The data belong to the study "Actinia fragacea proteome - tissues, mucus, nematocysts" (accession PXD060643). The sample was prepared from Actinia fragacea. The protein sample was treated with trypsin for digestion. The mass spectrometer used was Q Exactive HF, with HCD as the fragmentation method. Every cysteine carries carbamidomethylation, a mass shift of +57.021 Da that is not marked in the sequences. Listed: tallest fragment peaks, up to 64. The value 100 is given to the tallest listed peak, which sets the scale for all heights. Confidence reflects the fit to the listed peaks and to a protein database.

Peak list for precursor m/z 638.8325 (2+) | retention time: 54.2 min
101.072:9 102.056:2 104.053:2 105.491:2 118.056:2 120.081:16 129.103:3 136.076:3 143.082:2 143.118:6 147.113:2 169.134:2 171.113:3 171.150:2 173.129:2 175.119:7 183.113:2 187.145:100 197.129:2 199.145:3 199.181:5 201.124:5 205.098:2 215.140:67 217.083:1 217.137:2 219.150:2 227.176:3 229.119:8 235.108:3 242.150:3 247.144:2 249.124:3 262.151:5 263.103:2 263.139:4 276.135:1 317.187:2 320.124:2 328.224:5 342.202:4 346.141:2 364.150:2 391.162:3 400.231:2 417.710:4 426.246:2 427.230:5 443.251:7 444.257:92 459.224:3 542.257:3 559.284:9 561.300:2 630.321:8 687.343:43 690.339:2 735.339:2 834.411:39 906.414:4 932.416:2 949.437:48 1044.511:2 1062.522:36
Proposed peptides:
* TLLDFGADPTAR, 0.99
PTMs: none; Elemental formula: C56H89N15O19; Calculated monoisotopic mass: 1275.6459 Da; Neutral mass: 1275.650 Da; Residues whose order the peaks leave open: T1-L2, P9-A11
Fragment matches:
- 175.119: y1
- 444.257: y4
- 559.284: y5
- 630.321: y6
- 687.343: y7
- 834.411: y8
- 417.710: y8²⁺
- 949.437: y9
- 1062.522: y10
- 215.140: b2
- 328.224: b3
- 443.251: b4
- 426.246: y4-H2O
- 427.230: y4-NH3
- 542.257: y5-NH3
- 932.416: y9-NH3
- 1044.511: y10-H2O
- 197.129: b2-H2O
- 187.145: a2
- 199.181: int. LL-CO
- 201.124: int. LD-CO
- 205.098: int. FG
- 227.176: int. LL
- 229.119: int. LD
- 235.108: int. DF-CO
- 263.103: int. DF
- 276.135: int. FGA
- 320.124: int. DFG
- 342.202: int. LLD
- 391.162: int. DFGA
- 120.081: immonium F